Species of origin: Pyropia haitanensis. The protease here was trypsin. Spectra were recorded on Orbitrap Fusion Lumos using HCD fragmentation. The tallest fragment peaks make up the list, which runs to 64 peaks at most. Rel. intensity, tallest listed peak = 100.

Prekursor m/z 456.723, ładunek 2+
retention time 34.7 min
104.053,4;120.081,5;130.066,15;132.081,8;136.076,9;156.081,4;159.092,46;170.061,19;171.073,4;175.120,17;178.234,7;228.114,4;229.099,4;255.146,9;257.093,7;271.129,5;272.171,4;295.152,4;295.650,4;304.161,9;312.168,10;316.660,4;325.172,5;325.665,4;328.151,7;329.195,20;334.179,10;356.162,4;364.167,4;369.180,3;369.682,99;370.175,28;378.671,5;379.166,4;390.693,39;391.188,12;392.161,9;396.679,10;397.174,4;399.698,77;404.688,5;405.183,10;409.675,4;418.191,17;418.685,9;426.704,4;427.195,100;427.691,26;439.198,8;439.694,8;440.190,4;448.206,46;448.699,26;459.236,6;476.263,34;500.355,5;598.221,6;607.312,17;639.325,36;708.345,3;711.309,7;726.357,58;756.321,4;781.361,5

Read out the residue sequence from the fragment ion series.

From precursor m/z 456.723 and charge 2+, the neutral mass comes to 911.431 Da.

y series, read from the C-terminus, beginning at water plus a proton (19.018):
y1 175.120: +156.102 = R
y2 272.171: +97.051 = P
y3 329.195: +57.024 = G
y4 476.263: +147.068 = F
y5 639.325: +163.062 = Y
y6 726.357: +87.032 = S
Beyond the last y ion, up to the whole peptide (MH+): 186.08 = W

Assigned peptide WSYFGPR, theoretical mass 911.429 Da.

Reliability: 99%
Labelled peaks:
- y1, 175.120
- y2, 272.171
- y3, 329.195
- y4, 476.263
- y5, 639.325
- y6, 726.357
- y2-NH3, 255.146
- y3-NH3, 312.168
- y4-NH3, 459.236
- y6-H2O, 708.345
- precursor-NH3²⁺, 448.206
- imm F, 120.081
- imm Y, 136.076
- imm W, 159.092